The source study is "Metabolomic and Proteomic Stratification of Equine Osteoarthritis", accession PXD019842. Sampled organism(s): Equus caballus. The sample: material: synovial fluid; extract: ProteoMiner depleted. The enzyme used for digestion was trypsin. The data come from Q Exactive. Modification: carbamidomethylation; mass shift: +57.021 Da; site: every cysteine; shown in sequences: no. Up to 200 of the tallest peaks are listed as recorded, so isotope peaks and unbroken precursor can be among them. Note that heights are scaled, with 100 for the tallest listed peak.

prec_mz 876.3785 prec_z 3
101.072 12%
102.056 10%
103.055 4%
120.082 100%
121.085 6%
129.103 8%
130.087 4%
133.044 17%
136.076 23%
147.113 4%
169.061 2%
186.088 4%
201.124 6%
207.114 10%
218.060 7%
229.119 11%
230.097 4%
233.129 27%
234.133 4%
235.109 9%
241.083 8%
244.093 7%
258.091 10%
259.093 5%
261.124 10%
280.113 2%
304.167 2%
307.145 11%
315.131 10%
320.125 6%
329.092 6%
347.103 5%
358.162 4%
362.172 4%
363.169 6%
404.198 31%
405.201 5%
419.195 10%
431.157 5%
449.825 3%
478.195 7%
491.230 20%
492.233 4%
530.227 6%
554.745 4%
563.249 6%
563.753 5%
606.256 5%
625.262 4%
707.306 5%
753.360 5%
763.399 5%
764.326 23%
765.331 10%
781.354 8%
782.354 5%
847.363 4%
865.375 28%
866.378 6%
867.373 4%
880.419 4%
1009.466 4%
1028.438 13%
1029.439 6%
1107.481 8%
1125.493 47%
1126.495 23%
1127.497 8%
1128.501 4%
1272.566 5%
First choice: YAQDFGVVEEGCFPYTGTDSPCK
Posterior probability: 99%
PTMs: only the fixed ones | Formula: C115H163N27O40S2 | Share of listed intensity explained: 95% | Cleavages seen: 18 of 22 | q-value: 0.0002 | Measured neutral mass: 2626.114 Da
Peak identities: 120.082 = imm F, 1125.493 = y10, 404.198 = y3, 865.375 = y8, 233.129 = int PY-CO, 1126.495 = y10 iso1, 136.076 = imm Y, 764.326 = y7, 491.230 = y4, 133.044 = imm C(cam), 1028.438 = y9, 101.072 = imm Q, 307.145 = y2, 229.119 = int VE, 258.091 = int PC, 315.131 = int AQD, 419.195 = int DFGV, 207.114 = a2, 765.331 = y7 iso1, 102.056 = imm E, 261.124 = int PY, 235.109 = b2, 781.354 = b7, 129.103 = y1-H2O, 1107.481 = y10-H2O, 1127.497 = y10 iso2, 241.083 = int EE-H2O, 244.093 = int QD, 218.060 = int GC, 478.195 = b4, 201.124 = int VE-CO, 329.092 = int EGC-H2O, 866.378 = y8 iso1, 320.125 = int DFG, 563.249 = y10++, 1029.439 = y9 iso1, 363.169 = b3, 121.085 = imm F iso1, 259.093 = int EE, 405.201 = y3 iso1, 1272.566 = y11, 753.360 = a7, 563.753 = y10++ iso1, 707.306 = y6, 606.256 = y5, 347.103 = int EGC, 782.354 = b7 iso1, 130.087 = y1-NH3, 147.113 = y1, 880.419 = b8, 230.097 = int PC-CO, 1128.501 = y10 iso3, 625.262 = b5, 1009.466 = b9, 358.162 = int VEE, 492.233 = y4 iso1, 362.172 = int PYT, 847.363 = y8-H2O, 867.373 = y8 iso2, 234.133 = int PY-CO iso1, 304.167 = int FGV